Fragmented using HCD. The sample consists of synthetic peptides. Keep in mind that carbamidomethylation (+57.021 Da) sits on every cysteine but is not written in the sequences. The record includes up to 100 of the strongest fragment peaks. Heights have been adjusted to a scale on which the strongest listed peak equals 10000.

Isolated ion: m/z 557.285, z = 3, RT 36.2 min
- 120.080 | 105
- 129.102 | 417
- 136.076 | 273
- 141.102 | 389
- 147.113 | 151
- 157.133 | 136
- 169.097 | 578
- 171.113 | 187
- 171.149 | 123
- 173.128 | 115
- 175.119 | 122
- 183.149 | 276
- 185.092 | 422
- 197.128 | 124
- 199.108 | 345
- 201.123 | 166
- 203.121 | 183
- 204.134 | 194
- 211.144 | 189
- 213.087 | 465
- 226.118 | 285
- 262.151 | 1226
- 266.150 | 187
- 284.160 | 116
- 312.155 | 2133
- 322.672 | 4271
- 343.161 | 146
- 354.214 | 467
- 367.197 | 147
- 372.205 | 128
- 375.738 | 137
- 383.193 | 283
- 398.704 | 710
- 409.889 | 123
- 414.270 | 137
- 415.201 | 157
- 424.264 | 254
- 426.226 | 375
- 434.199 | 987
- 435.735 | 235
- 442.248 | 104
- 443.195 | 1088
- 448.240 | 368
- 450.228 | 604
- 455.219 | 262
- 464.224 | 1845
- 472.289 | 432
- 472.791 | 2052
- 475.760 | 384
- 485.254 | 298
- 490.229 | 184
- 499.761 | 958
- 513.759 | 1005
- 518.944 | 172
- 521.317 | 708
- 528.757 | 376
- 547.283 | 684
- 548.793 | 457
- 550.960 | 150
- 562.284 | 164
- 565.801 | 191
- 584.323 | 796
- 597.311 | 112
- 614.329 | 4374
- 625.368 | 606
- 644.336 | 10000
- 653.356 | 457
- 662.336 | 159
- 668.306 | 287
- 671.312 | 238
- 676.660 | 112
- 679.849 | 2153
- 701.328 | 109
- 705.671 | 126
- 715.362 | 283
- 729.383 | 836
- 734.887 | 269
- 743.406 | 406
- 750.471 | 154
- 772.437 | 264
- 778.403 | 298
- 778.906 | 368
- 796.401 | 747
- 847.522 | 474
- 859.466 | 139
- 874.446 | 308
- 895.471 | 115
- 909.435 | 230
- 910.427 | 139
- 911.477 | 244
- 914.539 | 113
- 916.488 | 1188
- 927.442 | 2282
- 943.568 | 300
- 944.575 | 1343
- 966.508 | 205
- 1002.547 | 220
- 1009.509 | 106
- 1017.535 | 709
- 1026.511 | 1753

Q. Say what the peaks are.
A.
175.119  y(1)
262.151  y(2)
434.199  y(4)
547.283  y(5)
644.336  y(6)
322.672  y(6)²⁺
743.406  y(7)
372.205  y(7)²⁺
874.446  y(8)
1002.547  y(9)
565.801  y(10)²⁺
614.329  y(11)²⁺
679.849  y(12)²⁺
729.383  y(13)²⁺
518.944  y(14)³⁺
213.087  b(2)
312.155  b(3)
443.195  b(4)
668.306  b(6)
796.401  b(7)
398.704  b(7)²⁺
927.442  b(8)
464.224  b(8)²⁺
1026.511  b(9)
513.759  b(9)²⁺
562.284  b(10)²⁺
909.435  b(8)-H2O
455.219  b(8)-H2O²⁺
185.092  a(2)
284.160  a(3)
415.201  a(4)
171.113  int(LG)
183.149  int(PL-CO)
197.128  int(PV)
211.144  int(PL)
226.118  int(PQ)
354.214  int(PQK)
383.193  int(PLGD)
485.254  int(MPQK)
584.323  int(PQKMV)

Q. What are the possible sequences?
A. DPVMPQKMVPLGDSR (very high)